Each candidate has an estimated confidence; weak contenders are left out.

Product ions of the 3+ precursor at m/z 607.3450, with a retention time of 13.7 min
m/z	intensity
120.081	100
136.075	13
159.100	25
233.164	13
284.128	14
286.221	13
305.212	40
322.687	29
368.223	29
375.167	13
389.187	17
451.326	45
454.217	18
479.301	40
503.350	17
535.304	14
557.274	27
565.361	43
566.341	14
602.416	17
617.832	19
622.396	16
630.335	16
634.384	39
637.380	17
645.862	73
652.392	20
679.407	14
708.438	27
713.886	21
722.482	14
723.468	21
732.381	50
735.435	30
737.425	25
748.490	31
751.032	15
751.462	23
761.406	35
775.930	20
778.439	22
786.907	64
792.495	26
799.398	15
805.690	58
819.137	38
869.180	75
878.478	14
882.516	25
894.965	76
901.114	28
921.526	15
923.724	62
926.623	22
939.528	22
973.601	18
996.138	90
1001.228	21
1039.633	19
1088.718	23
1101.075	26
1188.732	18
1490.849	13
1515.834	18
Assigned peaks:
- y1, 451.326
- y2, 566.341
- y3, 637.380
- b2, 565.361
- b3, 652.392
- b4, 751.462
- b5, 882.516
- b6, 939.528
- b3-H2O, 634.384
- b6-H2O, 921.526
- a4, 723.468
- immonium F, 120.081
- cleaved tag, 305.212
Match: (tmtpro)-IFSVMGFPADK(tmtpro) [99%]
Monoisotopic mass: 1819.0199 Da
Error: -3.7 ppm
Explained intensity: 23%
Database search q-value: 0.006
Protein match: Cyclin-dependent kinase 19 (CDK19, Q9BWU1)
Location: 255-265
Species: Homo sapiens
Neutral mass: 1819.013 Da

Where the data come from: The biological source of the sample is Homo sapiens. Post-mortem spinal cord tissue from C9orf72 ALS patients treated with the antisense oligonucleotide BIIB078, untreated C9orf72 ALS cases and controls was profiled by global proteomics to assess target engagement and proteome changes. Samples were TMT-multiplexed in two batches, each fractionated offline by high-pH reversed-phase chromatography. Conditions of this sample: run type: fraction series; material: spinal cord tissue; extract: high-pH reversed-phase peptide fraction; fraction: 43. The peptides come from proteins digested with trypsin. Instrument: Orbitrap Astral, HCD.